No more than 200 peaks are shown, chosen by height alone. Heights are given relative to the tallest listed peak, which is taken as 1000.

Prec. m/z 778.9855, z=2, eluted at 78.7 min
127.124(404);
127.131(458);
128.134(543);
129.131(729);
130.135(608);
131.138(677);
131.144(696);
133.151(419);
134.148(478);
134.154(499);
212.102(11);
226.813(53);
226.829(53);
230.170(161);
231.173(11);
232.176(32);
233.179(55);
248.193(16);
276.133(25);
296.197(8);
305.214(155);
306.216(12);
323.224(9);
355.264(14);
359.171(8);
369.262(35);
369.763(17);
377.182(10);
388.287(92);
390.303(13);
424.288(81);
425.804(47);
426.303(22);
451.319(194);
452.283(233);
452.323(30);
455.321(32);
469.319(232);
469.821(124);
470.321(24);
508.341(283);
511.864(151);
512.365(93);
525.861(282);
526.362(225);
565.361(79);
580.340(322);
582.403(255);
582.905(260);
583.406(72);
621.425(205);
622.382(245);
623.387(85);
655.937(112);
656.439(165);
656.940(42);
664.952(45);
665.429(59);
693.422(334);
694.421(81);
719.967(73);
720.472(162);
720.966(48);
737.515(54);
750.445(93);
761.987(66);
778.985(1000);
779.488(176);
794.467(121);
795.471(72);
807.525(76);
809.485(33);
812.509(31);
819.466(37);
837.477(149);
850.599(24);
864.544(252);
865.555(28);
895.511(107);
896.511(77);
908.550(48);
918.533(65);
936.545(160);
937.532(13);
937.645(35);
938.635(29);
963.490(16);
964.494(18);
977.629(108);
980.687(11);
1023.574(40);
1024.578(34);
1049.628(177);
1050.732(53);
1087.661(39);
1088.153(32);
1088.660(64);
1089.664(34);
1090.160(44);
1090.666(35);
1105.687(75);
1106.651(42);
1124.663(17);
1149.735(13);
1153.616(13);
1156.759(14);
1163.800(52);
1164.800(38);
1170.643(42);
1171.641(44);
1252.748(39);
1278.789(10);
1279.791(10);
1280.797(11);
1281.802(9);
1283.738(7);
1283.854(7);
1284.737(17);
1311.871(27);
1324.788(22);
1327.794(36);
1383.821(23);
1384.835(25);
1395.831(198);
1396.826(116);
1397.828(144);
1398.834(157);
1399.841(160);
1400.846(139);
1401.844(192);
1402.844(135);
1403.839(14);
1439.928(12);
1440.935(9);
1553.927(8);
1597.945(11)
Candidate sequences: {"(tmtpro)-FQIGSVIGK(tmtpro)": "99%"}
PTMs: a TMTpro tag on the N-terminus and a TMTpro tag on K9 | Formula: C60[13C]14H123N13[15N]4O18 | Mass error: -1.2 ppm | Matched intensity: 61% | Bonds covered: 8 of 8 | Taxon: Bdellovibrio bacteriovorus | Observed mass: 1555.956 Da
Peak annotations: 127.124: reporter, 127.131: reporter, 128.134: reporter, 129.131: reporter, 130.135: reporter, 131.138: reporter, 131.144: reporter, 133.151: reporter, 134.148: reporter, 134.154: reporter, 305.214: tag ion, 306.216: tag ion 13C, 424.288: a(1), 451.319: y(1), 452.283: b(1), 452.323: y(1) 13C, 508.341: y(2), 580.340: b(2), 621.425: y(3), 665.429: a(3), 693.422: b(3), 694.421: b(3) 13C, 750.445: b(4), 778.985: precursor 2+, 779.488: precursor 2+ 13C, 807.525: y(5), 809.485: a(5), 819.466: b(5)-H2O, 837.477: b(5), 864.544: y(6), 865.555: y(6) 13C, 908.550: a(6), 918.533: b(6)-H2O, 936.545: b(6), 977.629: y(7), 1049.628: b(7), 1105.687: y(8), 1106.651: b(8)
Apparently also in the isolation window: (tmtpro)-K(tmtpro)LSIIFQTTAGNK(tmtpro)/3 at m/z 778.48, with 565.361: y(2), 622.382: y(3), 794.467: y(5), 850.599: b(2), 895.511: y(6), 1023.574: y(7), 1163.800: b(5), 1170.643: y(8)

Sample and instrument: The sample analysed here came from Bdellovibrio bacteriovorus HD100. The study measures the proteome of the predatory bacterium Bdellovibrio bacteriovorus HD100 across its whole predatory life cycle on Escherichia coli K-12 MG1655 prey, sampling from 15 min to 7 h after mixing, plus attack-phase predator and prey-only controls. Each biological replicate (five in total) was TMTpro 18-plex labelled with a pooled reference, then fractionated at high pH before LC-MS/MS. The sample: strain: HD100 and K-12 MG1655; material: cell pellet; genotype: wild type; medium: Ca/HEPES buffer. Proteins were cut into peptides with trypsin. The peptides were measured on Orbitrap Fusion Lumos.